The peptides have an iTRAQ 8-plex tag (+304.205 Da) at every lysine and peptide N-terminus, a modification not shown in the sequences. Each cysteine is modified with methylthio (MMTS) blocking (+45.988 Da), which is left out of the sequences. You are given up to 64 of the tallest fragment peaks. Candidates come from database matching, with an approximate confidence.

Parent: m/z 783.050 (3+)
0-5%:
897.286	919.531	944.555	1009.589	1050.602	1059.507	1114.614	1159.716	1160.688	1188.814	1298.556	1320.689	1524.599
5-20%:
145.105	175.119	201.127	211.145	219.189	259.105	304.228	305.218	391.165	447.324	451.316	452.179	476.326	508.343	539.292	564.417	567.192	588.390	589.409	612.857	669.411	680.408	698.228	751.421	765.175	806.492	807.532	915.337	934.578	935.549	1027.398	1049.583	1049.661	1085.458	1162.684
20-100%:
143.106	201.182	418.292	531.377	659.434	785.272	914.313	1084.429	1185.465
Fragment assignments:
175.119 y1
452.179 y3
567.192 y4
698.228 y5
785.272 y6
914.313 y7
1027.398 y8
1084.429 y9
1185.465 y10
1298.556 y11
418.292 b1
531.377 b2
659.434 b3
934.578 b5
1049.583 b6
1162.684 b7
897.286 y7-NH3
1524.599 y13-NH3
Rank 1: LLQFQDLTGIESMDQCR (0.99)
Modifications: only the fixed ones
Chemical formula: C92[13C]7H163N26[15N]O32S3
Share of listed intensity explained: 51%
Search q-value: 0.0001
Protein: FAS-associated factor 2 (FAF2, Q96CS3)
Location: 17-33
Organism: Homo sapiens

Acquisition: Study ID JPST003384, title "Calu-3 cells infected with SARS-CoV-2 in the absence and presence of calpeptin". The sample originates from Homo sapiens. Experimental condition: strain: Calu-3; material: cells. Protease: trypsin. The peptides were measured on TripleTOF 5600.